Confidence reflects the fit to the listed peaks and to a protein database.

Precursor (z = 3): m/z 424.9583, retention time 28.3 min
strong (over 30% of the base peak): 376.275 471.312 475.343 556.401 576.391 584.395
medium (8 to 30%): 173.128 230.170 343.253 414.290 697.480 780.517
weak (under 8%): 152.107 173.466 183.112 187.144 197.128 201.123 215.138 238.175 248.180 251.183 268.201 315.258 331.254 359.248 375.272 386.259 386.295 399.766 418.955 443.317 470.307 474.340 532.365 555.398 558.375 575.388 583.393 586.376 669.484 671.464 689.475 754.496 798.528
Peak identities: 173.128 [internal-TV-CO] | 183.112 [internal-TV-H2O] | 187.144 [internal-LT-CO] | 197.128 [internal-LT-H2O] | 201.123 [internal-TV] | 215.138 [internal-LT] | 230.170 [whole tag] | 238.175 [y2²⁺] | 315.258 [a1] | 343.253 [b1] | 359.248 [y1-NH3] | 376.275 [y1] | 386.295 [a2] | 414.290 [b2] | 418.955 [prec-H2O³⁺] | 443.317 [a3] | 471.312 [b3] | 475.343 [y2] | 556.401 [a4] | 558.375 [y3-H2O] | 576.391 [y3] | 584.395 [b4] | 669.484 [a5] | 671.464 [y4-H2O] | 689.475 [y4] | 697.480 [b5] | 780.517 [b6-H2O] | 798.528 [b6]
Interpretation: [TMT6plex]-LAGILTVK[TMT6plex] - 0.99
Mods: a TMT 6/10/11-plex tag on the N-terminus and a TMT 6/10/11-plex tag on K8; Chemical formula: C54[13C]8H111N11[15N]2O14; Calculated monoisotopic mass: 1271.8583 Da; Matched intensity: 94%; Backbone bonds with an ion: 7 of 7; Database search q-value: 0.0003; Organism: Chaetomium thermophilum; Order taken from the database: none

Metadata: Taxon: Thermochaetoides thermophila. Experimental condition: strain: CGMCC 3.17990; material: mycelium; medium: CCM medium; time: 3 days growth; temperature: 30, 50 and 55 °C mixed in one TMT set; fraction: 17. Proteolysis: trypsin. The fragmentation method was HCD, and the measurements were made on Q Exactive Plus.